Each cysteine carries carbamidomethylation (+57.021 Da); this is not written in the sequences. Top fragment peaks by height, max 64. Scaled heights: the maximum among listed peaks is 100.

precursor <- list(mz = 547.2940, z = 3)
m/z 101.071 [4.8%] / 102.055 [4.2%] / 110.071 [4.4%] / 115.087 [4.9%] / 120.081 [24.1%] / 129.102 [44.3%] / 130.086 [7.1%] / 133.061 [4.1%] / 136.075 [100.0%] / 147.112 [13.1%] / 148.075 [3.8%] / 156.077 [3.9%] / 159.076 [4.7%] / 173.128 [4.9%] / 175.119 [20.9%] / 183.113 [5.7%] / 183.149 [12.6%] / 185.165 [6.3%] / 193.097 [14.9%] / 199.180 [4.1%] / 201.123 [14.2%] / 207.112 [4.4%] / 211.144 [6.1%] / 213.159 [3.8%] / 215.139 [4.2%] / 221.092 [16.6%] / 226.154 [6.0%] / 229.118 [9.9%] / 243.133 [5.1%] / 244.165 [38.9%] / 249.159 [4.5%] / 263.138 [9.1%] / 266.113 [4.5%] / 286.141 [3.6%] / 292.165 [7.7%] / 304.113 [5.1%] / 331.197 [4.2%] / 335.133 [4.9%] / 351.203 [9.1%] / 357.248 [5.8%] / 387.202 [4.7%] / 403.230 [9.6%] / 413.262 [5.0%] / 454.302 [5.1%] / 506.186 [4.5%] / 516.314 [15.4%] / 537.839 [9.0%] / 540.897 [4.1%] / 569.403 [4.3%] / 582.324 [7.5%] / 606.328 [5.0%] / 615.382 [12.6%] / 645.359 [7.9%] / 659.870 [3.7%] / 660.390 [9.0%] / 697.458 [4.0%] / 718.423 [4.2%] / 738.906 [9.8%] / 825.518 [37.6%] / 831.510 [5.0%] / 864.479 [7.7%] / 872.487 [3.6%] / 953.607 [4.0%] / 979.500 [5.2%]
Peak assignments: imm Y 136.075, y1 175.119, a2 193.097, b2 221.092, internal TSD 304.113, y3 403.230, y7(2+) 413.262, b5-H2O 506.186, y4 516.314, y5 615.382, y11(2+) 659.870, y13(2+) 738.906, y7 825.518, y8 953.607
Match: YGTSDYKPIVLIDR
Certainty: 99%
PTMs: none
Molecular formula: C75H118N18O23
Monoisotopic mass: 1638.8617 Da
Backbone bonds with an ion: 9 of 13
Order not shown by the fragments: S4-Y6, P8-I9, I12-D13

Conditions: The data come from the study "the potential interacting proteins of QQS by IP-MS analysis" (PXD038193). The sample derives from Arabidopsis thaliana. Recorded for this sample: material: anthers; time: flower stage 12-15; genotype: QQS overexpression (35S:QQS-GFP); extract: anti-GFP immunoprecipitation. Digest: trypsin. The instrument in this experiment was LTQ; ions were fragmented by HCD.